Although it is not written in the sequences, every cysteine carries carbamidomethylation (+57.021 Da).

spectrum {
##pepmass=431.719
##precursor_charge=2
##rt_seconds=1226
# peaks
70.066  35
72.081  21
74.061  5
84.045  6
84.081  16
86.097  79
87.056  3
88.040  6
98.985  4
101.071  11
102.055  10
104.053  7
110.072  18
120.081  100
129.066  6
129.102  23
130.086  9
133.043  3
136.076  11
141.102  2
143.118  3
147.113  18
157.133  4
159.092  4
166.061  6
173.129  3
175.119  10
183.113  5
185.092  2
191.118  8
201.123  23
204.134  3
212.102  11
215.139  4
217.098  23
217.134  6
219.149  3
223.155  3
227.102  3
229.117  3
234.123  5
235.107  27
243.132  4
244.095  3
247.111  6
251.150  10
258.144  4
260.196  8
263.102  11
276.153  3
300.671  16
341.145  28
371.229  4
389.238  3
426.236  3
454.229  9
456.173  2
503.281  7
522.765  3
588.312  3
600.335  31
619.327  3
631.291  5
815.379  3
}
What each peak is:
  70.066 imm(P)
  84.045 imm(E-H2O)
  84.081 imm(K-NH3)
  86.097 imm(L/I)
  87.056 imm(N)
  88.040 imm(D)
  102.055 imm(E)
  120.081 imm(F)
  129.102 y1-H2O
  130.086 y1-NH3
  147.113 y1
  212.102 int(PN)
  215.139 int(EI-CO)
  235.107 a2
  243.132 int(EI)
  260.196 y2
  263.102 b2
  300.671 y5²⁺
  341.145 int(PNE)
  371.229 y3-H2O
  389.238 y3
  454.229 int(PNEI)
  456.173 int(DPNE)
  503.281 y4
  600.335 y5
First choice: FDPNEIK
Confidence: very strong, 99%
Modifications: none; Monoisotopic mass: 861.4232 Da; Bond coverage: 5 of 6; Protein match: Large ribosomal subunit protein uL11 (RPL12, P30050); Taxon: Homo sapiens; Observed mass: 861.423 Da; Residues whose order the peaks leave open: F1-D2

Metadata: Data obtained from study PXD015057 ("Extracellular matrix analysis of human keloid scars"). Sample: Homo sapiens. The protease here was trypsin. Acquisition was done on Q Exactive.